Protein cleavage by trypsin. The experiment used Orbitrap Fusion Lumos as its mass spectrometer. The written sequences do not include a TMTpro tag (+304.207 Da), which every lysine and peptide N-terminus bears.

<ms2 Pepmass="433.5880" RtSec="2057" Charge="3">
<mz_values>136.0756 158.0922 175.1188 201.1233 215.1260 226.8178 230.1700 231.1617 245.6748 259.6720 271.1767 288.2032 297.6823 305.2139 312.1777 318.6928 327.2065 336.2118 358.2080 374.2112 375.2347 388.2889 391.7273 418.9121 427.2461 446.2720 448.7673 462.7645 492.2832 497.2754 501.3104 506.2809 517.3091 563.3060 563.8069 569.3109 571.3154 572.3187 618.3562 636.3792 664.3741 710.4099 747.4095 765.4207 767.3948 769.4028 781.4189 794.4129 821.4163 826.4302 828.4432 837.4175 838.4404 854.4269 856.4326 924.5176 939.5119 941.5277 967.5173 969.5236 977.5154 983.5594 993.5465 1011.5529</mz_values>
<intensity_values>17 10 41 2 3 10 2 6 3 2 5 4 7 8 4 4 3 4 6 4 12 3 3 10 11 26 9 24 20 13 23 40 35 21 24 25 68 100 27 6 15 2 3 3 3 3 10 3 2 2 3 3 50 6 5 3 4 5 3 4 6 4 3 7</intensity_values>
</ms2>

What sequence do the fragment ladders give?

Converting the precursor at m/z 433.5880 (3+) to neutral mass gives 1297.742 Da.

y ladder, read from the C-terminal end, beginning with water plus a proton (19.018):
y1 175.1188: +156.1010 = R
y2 288.2032: +113.0844 = L/I
y3 375.2347: +87.0315 = S
y4 446.2720: +71.0373 = A
y5 517.3091: +71.0371 = A
y6 618.3562: +101.0471 = T
y7 781.4189: +163.0627 = Y
y8 838.4404: +57.0215 = G
Interval from the last y ion to the full peptide (MH+): 460.31 = R with the terminal +304.21

b-ion ladder, read starting at the N-terminus, from a single proton (1.007):
b? 924.5176: +923.5103 = a gap of unknown composition
b? 1011.5529: +87.0353 = S
Between the last b ion and the whole peptide (MH+ - H2O): 269.19 = maybe L/I + R; order not shown

The sequence assigned to this spectrum is RGYTAASIR, and its computed mass is 1297.743 Da. The steps do not tell L from I, so the letters chosen there are not shown by the ladders.

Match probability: 0.99
Annotation: Y immonium 136.0756, y1-NH3 158.0922, y1 175.1188, SI internal 201.1233, y4-NH3++ 215.1260, b1++ 231.1617, b2++ 259.6720, y2-NH3 271.1767, y2 288.2032, whole tag 305.2139, y3-NH3 358.2080, y3 375.2347, b4++ 391.7273, b5++ 427.2461, y4 446.2720, b6++ 462.7645, b7-H2O++ 497.2754, b2-NH3 501.3104, b7++ 506.2809, y5 517.3091, y6 618.3562, b3-NH3 664.3741, b4-NH3 765.4207, y7 781.4189, y8-NH3 821.4163, y8 838.4404, b6 924.5176, a7 983.5594, b7-H2O 993.5465, b7 1011.5529